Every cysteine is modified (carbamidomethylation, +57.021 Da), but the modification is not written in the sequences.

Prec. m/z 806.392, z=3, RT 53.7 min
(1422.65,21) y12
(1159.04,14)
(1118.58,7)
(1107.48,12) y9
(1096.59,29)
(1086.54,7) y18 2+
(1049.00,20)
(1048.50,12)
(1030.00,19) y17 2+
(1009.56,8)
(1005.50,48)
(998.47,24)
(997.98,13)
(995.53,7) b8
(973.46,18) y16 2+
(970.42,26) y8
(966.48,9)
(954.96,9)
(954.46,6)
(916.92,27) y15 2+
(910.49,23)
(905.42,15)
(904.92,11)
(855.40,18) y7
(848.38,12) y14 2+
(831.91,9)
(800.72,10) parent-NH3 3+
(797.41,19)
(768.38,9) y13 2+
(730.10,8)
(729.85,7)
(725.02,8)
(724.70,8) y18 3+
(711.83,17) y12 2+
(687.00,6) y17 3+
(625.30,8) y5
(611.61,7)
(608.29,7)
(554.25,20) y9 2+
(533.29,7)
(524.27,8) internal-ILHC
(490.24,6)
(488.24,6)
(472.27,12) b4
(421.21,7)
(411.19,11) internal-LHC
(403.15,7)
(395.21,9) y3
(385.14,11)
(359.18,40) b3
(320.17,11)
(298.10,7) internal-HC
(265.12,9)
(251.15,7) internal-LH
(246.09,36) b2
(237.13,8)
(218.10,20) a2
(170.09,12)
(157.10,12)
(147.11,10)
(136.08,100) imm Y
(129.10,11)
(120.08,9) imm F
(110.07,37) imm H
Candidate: NMIILHCLPAFHDTETEYGR [0.99]
Share of listed intensity explained: 56%
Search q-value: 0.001
Precursor neutral mass: 2416.154 Da
Peptide ends: one end was not made by the enzyme

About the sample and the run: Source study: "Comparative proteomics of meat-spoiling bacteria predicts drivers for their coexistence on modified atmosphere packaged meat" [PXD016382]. The sample: material: bacterial cells; medium: meat simulation medium; time: exponential growth phase. Protease for the digest: trypsin. For these measurements the instrument was Q Exactive HF-X and fragmentation was done by HCD.